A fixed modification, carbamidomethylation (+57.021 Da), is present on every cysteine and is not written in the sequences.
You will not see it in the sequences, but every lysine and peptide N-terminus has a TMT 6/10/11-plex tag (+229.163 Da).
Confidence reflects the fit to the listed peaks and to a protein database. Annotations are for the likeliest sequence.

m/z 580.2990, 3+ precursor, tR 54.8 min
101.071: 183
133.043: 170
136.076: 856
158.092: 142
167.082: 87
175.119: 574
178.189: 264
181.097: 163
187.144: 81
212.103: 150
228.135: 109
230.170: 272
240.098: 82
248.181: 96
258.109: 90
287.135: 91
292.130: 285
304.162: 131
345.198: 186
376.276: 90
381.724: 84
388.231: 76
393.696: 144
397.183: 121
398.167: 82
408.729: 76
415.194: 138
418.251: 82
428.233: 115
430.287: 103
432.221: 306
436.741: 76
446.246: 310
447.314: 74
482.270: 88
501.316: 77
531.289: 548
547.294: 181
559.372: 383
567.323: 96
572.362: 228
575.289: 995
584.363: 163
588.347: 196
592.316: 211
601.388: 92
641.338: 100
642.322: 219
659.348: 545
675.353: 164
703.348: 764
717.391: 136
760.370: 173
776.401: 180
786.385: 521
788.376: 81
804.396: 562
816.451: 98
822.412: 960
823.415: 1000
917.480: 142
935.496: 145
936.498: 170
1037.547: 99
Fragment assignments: 175.119 [y1], 304.162 [y2], 432.221 [y3], 531.289 [y4], 659.348 [y5], 822.412 [y6], 935.496 [y7], 345.198 [b1], 446.246 [b2], 575.289 [b3], 703.348 [b4], 804.396 [b5], 917.480 [b6], 158.092 [y1-NH3], 287.135 [y2-NH3], 415.194 [y3-NH3], 641.338 [y5-H2O], 642.322 [y5-NH3], 428.233 [b2-H2O], 786.385 [b5-H2O], 418.251 [a2], 547.294 [a3], 675.353 [a4], 776.401 [a5], 228.135 [QV internal], 240.098 [EQ-H2O internal], 258.109 [EQ internal], 292.130 [YQ internal], 101.071 [immonium Q], 136.076 [immonium Y], 230.170 [intact tag], 823.415 [y6 isotope], 936.498 [y7 isotope]
Match: DTEQTLYQVQER (prob. 0.99)
Elemental formula: C71[13C]4H120N19[15N]O27 | Calculated mass: 1737.8736 Da | Cleavages seen: 11 of 11 | Protein: Laminin subunit beta-2 (LAMB2, P55268) | Residues: 1634-1645 | Residues whose order the peaks leave open: none

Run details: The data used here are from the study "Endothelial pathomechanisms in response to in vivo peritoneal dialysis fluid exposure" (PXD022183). This one is from Homo sapiens. Digestion was done with trypsin. The fragmentation method was HCD, and the measurements were made on Q Exactive.